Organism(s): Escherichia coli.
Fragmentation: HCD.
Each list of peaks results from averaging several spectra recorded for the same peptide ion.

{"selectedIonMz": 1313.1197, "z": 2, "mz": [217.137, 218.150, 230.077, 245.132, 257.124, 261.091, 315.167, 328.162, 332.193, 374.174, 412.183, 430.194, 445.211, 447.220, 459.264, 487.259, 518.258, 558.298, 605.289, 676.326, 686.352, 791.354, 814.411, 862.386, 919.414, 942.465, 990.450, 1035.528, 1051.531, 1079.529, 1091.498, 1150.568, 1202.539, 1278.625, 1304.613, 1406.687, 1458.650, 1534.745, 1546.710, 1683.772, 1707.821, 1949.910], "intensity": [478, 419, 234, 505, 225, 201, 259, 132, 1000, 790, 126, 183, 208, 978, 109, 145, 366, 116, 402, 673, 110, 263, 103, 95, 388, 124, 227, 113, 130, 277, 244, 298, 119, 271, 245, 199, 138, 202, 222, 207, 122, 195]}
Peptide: LMEIAQQQHAQQQTAGADASAN[+0.9840]NAK
Certainty: 85%
Runners-up: LMEIAQQQHAQQQTAGADASANN[+0.9840]AK (confidence 10%)
Same sequence; the site is what is uncertain.
PTMs: deamidation on N22
Share of listed intensity explained: 97%
Bond coverage: 22 of 24
Protein: Chaperone protein DnaK (dnaK, P0A6Y8)
Taxon: Escherichia coli
What each peak is for the first candidate: y3 at 332.193, y4 at 447.220, b3 at 374.174, y7 at 676.326, b2 at 245.132, a2 at 217.137, y2 at 218.150, y6 at 605.289, y10 at 919.414, y5 at 518.258, b10 at 1150.568, b9 at 1079.529, b11 at 1278.625, y8 at 791.354, y3-NH3 at 315.167, prec-NH3++ at 1304.613, y12 at 1091.498, internal-N[+0.9840]N at 230.077, y11 at 990.450, internal-QQ at 257.124, y16 at 1546.710, internal-MEIA at 445.211, y17 at 1683.772, b13 at 1534.745, internal-ME at 261.091, b12 at 1406.687, b18 at 1949.910, y4-NH3 at 430.194, b4 at 487.259, y15-NH3 at 1458.650, internal-AQQ at 328.162, a9 at 1051.531, b8 at 942.465, y13-NH3 at 1202.539, b5 at 558.298, b6 at 686.352, a4 at 459.264, b7 at 814.411, y9 at 862.386